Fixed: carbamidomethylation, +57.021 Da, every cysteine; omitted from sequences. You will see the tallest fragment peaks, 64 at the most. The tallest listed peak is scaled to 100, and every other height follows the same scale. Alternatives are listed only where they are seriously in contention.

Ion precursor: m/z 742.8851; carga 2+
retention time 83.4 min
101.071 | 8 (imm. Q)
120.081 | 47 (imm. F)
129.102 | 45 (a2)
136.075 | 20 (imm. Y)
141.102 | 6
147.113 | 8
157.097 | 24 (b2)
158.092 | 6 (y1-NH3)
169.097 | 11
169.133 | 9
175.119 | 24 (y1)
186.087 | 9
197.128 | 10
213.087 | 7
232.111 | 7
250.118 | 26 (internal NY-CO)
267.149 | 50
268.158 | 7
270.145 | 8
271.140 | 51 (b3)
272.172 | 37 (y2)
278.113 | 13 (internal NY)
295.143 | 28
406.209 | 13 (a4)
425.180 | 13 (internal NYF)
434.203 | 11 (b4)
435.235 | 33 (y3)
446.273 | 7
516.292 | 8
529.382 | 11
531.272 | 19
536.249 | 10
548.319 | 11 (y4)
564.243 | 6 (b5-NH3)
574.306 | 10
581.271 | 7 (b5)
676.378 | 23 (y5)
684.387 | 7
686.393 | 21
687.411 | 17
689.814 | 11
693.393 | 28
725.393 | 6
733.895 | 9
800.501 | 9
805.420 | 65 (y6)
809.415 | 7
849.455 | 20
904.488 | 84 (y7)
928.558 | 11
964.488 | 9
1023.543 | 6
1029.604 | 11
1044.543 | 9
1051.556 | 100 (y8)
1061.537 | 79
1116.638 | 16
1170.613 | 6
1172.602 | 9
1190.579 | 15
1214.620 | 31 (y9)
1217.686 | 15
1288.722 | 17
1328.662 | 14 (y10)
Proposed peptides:
1. GVNYFVEQIYPR, probability 0.90
Chemical formula: C70H101N17O19 | Error: +6.5 ppm | Explained intensity: 56% | Cleavages seen: 10 of 11 | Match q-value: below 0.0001 | Protein: Dihydroorotate dehydrogenase (pyrD, A0A415MZT8) | Position in protein: 77-88 | Residues the ladder does not order: G1-V2

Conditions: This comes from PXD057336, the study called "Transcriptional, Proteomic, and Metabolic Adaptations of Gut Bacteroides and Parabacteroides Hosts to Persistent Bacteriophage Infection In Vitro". Digestion protease: trypsin. Instrument: Orbitrap Exploris 480 (fragmentation by HCD).